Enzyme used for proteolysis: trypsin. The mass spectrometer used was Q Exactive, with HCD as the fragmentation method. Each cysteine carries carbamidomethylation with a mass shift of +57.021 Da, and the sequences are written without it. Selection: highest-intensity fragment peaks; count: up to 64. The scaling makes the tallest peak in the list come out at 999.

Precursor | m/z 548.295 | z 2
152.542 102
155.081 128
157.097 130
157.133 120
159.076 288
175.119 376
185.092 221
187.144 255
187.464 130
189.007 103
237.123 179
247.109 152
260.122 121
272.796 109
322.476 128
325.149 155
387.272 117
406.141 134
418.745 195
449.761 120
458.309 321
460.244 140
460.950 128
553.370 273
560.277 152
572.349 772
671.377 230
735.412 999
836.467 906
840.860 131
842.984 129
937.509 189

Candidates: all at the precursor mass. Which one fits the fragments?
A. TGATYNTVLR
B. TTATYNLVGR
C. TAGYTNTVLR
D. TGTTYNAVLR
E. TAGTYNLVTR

D

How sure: 0.99
Assigned peaks: 175.119 y1; 387.272 y3; 458.309 y4; 572.349 y5; 735.412 y6; 836.467 y7; 937.509 y8; 159.076 b2; 260.122 b3